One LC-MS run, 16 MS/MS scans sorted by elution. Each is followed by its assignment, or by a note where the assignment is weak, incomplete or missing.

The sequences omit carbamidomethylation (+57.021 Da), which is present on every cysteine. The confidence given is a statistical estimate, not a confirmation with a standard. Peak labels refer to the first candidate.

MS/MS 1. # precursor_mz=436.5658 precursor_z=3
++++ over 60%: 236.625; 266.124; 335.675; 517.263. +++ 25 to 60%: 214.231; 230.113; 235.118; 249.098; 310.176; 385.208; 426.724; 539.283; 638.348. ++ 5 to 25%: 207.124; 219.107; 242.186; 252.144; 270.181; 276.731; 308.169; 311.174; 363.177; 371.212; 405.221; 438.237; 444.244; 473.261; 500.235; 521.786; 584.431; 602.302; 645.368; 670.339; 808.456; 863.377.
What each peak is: 207.124 -> int. PH-CO; 230.113 -> int. TQ; 235.118 -> int. PH; 242.186 -> int. K(+42.01)V-CO; 249.098 -> b2-NH3; 266.124 -> b2; 270.181 -> int. K(+42.01)V; 308.169 -> int. HK(+42.01); 310.176 -> y2; 335.675 -> b5 2+; 363.177 -> b3; 385.208 -> b6 2+; 405.221 -> int. PHK(+42.01); 426.724 -> b7-H2O 2+; 438.237 -> y3; 473.261 -> y7 2+; 500.235 -> b4; 521.786 -> y8 2+; 539.283 -> y4; 638.348 -> y5; 670.339 -> b5; 808.456 -> y6
Peptide call: HQPHK(+42.01)VTQYK
Match confidence: very high, 99%
Precursor error: -2.0 ppm
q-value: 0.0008

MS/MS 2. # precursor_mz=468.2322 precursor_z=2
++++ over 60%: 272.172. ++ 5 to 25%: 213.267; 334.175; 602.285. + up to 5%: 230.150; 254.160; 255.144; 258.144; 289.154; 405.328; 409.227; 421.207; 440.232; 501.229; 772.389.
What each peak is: 230.150 -> int. K(+42.01)S-CO; 254.160 -> y2-H2O; 255.144 -> y2-NH3; 258.144 -> int. K(+42.01)S; 272.172 -> y2; 334.175 -> b2; 421.207 -> b3; 501.229 -> int. K(+42.01)SQD; 602.285 -> y5; 772.389 -> y6
Peptide call: YK(+42.01)SQDPR
Match confidence: very high, 99%
Precursor error: -1.1 ppm
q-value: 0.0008

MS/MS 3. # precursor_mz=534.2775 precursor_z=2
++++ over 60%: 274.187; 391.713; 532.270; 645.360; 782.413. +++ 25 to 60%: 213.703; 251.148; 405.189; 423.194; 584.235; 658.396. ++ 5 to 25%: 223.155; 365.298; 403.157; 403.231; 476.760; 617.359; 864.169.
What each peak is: 223.155 -> int. HI-CO; 251.148 -> int. HI; 274.187 -> y2; 391.713 -> y6 2+; 403.231 -> y3; 405.189 -> b3-H2O; 423.194 -> b3; 476.760 -> y7 2+; 532.270 -> y4; 645.360 -> y5; 782.413 -> y6
Peptide call: DK(+42.01)HIEEVR
Match confidence: very high, 98%
Precursor error: -0.3 ppm
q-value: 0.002

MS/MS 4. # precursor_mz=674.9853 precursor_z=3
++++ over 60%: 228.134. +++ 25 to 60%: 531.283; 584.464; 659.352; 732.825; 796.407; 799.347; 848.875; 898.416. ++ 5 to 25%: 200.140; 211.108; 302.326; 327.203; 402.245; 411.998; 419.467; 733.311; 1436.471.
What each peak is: 200.140 -> a2; 211.108 -> b2-NH3; 228.134 -> b2; 327.203 -> b3; 402.245 -> y3; 531.283 -> y4; 659.352 -> y5; 732.825 -> y12-H2O 2+; 733.311 -> y12-NH3 2+; 796.407 -> y6; 799.347 -> y13 2+; 848.875 -> y14 2+; 898.416 -> y15 2+
Peptide call: VQVVDEEGDQQHQEGK(+42.01)R
Match confidence: high, 90%
Precursor error: -3.1 ppm
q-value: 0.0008

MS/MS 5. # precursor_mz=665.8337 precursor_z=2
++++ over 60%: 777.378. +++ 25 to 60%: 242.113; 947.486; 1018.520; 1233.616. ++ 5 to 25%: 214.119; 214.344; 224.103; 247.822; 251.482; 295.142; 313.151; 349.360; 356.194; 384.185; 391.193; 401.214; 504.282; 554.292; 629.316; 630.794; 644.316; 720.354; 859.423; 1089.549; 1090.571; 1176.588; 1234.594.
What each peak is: 214.119 -> a3; 224.103 -> b3-H2O; 242.113 -> b3; 295.142 -> b4-H2O; 313.151 -> b4; 356.194 -> a5; 384.185 -> b5; 391.193 -> y3; 504.282 -> y4; 554.292 -> b6; 720.354 -> y6; 777.378 -> y7; 947.486 -> y8; 1018.520 -> y9; 1089.549 -> y10; 1176.588 -> y11; 1233.616 -> y12
Peptide call: PGSAAK(+42.01)GSELSER
Match confidence: very high, 99%
Precursor error: +0.3 ppm
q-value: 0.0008

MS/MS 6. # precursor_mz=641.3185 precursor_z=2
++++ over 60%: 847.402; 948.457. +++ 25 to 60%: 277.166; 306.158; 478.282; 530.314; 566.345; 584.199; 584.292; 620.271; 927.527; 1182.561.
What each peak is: 306.158 -> y2; 620.271 -> y5; 847.402 -> y7; 948.457 -> y8; 1182.561 -> y10
Peptide call: VSFTGK(+42.01)QGEMR
Match confidence: very high, 99%
Precursor error: +3.2 ppm
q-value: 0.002

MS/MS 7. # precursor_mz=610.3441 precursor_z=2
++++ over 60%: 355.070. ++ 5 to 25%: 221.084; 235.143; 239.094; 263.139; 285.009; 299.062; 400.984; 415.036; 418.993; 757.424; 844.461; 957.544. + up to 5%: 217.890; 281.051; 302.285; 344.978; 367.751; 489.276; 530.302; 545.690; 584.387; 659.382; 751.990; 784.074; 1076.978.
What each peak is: 235.143 -> a2; 263.139 -> b2; 489.276 -> y5; 659.382 -> y6; 844.461 -> y8; 957.544 -> y9
Peptide call: YVIGQK(+42.01)GSGIR
Match confidence: high, 90%
Precursor error: +1.3 ppm
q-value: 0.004

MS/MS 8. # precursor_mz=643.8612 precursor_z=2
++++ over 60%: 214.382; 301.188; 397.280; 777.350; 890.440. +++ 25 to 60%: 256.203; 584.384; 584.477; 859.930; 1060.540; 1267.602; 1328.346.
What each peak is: 301.188 -> y3; 397.280 -> b3; 777.350 -> y8; 890.440 -> y9; 1060.540 -> y10
Peptide call: LLK(+42.01)ITGCASPGK
Match confidence: high, 90%
Precursor error: +1.1 ppm
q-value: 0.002

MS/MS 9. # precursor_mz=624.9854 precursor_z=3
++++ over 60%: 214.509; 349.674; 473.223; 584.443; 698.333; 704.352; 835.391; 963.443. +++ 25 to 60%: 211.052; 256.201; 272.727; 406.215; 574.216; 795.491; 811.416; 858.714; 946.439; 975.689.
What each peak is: 349.674 -> b6 2+; 406.215 -> b7 2+; 473.223 -> y8-H2O 2+; 698.333 -> b6; 704.352 -> y6; 811.416 -> b7; 835.391 -> y7; 963.443 -> y8
Peptide call: GCRPGK(+42.01)IVQMTEAEVR
Match confidence: moderate, 75%
Other candidates: (+42.01)-GCRPGKIVQMTEAEVR (very low, 15%)

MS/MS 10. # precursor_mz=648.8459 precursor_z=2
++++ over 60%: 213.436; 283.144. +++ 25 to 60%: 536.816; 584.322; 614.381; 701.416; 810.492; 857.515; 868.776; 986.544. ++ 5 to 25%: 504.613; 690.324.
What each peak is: 283.144 -> a2; 614.381 -> y5; 701.416 -> y6; 857.515 -> y8; 986.544 -> y9
Peptide call: YFEGVSPK(+42.01)SLK
Match confidence: moderate, 80%
Other candidates: YFEGVSPKSLK(+42.01) (very low, 5%)

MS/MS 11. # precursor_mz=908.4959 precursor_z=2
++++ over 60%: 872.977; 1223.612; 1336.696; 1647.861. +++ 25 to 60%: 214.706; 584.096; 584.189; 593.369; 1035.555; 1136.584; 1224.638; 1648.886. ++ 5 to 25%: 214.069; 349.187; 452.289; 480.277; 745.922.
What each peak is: 349.187 -> b4-H2O; 480.277 -> b5; 593.369 -> b6; 872.977 -> y17 2+; 1035.555 -> y10; 1136.584 -> y11; 1223.612 -> y12; 1336.696 -> y13; 1647.861 -> y16
Peptide call: APPTLLSTSSGGK(+42.01)STITR
Match confidence: high, 90%
Precursor error: +1.9 ppm
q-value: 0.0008

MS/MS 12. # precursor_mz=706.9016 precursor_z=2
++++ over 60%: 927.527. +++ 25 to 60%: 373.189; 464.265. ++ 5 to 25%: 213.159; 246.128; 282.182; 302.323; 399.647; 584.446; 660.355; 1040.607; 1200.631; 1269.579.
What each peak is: 213.159 -> b2; 373.189 -> b3; 464.265 -> y8 2+; 927.527 -> y8; 1040.607 -> y9; 1200.631 -> y10
Peptide call: VICIPK(+42.01)SITPSR
Match confidence: high, 90%
Precursor error: +2.1 ppm
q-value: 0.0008

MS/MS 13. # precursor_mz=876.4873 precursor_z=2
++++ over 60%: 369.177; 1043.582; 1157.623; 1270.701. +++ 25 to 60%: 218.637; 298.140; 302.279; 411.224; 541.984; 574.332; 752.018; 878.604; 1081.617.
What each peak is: 298.140 -> int. PAE; 369.177 -> b4; 411.224 -> int. PAEI; 574.332 -> y5; 1043.582 -> y9; 1157.623 -> y10; 1270.701 -> y11
Peptide call: APAEILNGK(+42.01)EISAQIR
Match confidence: high, 90%
Precursor error: +1.3 ppm
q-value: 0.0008

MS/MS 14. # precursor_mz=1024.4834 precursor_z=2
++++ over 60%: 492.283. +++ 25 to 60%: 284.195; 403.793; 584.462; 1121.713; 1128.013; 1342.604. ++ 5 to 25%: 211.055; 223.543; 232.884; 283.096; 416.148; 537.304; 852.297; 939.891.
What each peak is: 284.195 -> b2; 492.283 -> y4; 1342.604 -> y12
Peptide call: LK(+42.01)QM(+15.99)FGNADMNTFPTFK
Match confidence: low, 55%
Other candidates: something unlisted (low, 45%)

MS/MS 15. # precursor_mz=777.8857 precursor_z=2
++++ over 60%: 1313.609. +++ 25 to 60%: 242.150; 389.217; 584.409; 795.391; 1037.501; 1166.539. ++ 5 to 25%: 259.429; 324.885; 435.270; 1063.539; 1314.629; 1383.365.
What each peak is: 242.150 -> b2; 389.217 -> b3; 435.270 -> y3; 795.391 -> y6; 1037.501 -> y8; 1166.539 -> y9; 1313.609 -> y10
Peptide call: AK(+42.01)FEELNMDLFR
Match confidence: high, 85%
Other candidates: (+42.01)-AKFEELNMDLFR (very low, 5%)
Precursor error: +1.3 ppm
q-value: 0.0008

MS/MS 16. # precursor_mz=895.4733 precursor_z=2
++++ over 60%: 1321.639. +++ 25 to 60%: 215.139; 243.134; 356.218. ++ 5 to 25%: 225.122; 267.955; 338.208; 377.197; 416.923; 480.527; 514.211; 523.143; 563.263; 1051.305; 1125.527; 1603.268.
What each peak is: 215.139 -> a2; 225.122 -> b2-H2O; 243.134 -> b2; 338.208 -> b3-H2O; 356.218 -> b3; 377.197 -> y3; 563.263 -> y5; 1125.527 -> y9; 1321.639 -> y11
Peptide call: EILIPVFK(+42.01)NMADAMR
Match confidence: high, 90%
Precursor error: +3.0 ppm
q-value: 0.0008

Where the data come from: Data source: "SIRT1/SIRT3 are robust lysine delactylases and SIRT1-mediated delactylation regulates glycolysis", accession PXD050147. Source organism: Homo sapiens. HepG2 cell lysates were digested in solution with trypsin. Peptides were enriched with pan anti-Kla or pan anti-Kac antibody beads in NETN buffer, eluted with 0.1% TFA, and analysed label-free on a Q Exactive HF. Recorded for this sample: strain: HepG2; material: cells; health: hepatoblastoma; genotype: wild type; extract: lysine acetylation peptide enrichment (pan anti-Kac). Proteins were proteolysed with trypsin. The instrument was Q Exactive HF, and the fragmentation method was HCD.